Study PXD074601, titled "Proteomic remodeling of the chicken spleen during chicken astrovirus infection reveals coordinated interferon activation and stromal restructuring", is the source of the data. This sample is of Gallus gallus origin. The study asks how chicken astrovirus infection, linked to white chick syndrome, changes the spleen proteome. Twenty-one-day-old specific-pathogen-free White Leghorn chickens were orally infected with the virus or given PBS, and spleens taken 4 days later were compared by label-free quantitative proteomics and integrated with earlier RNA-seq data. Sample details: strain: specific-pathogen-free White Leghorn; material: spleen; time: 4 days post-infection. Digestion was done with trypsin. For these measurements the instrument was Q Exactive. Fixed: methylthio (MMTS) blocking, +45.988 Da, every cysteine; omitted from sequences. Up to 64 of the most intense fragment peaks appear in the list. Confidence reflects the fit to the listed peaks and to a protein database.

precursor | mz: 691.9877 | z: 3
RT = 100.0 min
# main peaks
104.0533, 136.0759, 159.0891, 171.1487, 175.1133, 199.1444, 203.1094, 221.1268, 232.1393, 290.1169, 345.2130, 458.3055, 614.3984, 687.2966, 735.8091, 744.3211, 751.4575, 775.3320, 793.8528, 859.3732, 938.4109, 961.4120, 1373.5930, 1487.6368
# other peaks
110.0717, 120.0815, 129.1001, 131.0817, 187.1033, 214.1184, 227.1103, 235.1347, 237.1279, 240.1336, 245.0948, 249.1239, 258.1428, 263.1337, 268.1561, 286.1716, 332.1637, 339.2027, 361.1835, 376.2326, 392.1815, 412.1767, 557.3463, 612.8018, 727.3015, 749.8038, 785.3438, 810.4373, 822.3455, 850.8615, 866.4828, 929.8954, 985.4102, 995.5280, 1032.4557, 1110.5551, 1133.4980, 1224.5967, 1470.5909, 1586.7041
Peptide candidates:
#1 VVSAMVNCNDEDHGVLLGR (0.99)
Intensity explained: 63%; Backbone bonds with an ion: 13 of 18; Neutral mass: 2072.941 Da
What each peak is: 104.05 = imm(M), 110.07 = imm(H), 171.15 = a2+, 199.14 = b2+, 214.12 = internal VN, 232.14 = y2+, 240.13 = internal VSA-H2O, 258.14 = internal VSA, 290.12 = internal SAM, 339.20 = b4-H2O+, 376.23 = y7++, 458.31 = y4+, 612.80 = y11++, 614.40 = y6+, 687.30 = y12++, 735.81 = y13-NH3++, 744.32 = y13++, 751.46 = y7+, 785.34 = y14-NH3++, 793.85 = y14++, 850.86 = y15-NH3++, 859.37 = y15++, 866.48 = y8+, 929.90 = y17-NH3++, 938.41 = y17++, 995.53 = y9+, 1110.56 = y10+, 1224.60 = y11+, 1373.59 = y12+, 1487.64 = y13+, 1586.70 = y14+
Further peaks fit a co-eluting peptide: TFTAWCNSHLR, 2+, precursor 691.31. Ions: 249.12 = b2+, 775.33 = y6+, 961.41 = y7+, 1032.46 = y8+, 1133.50 = y9+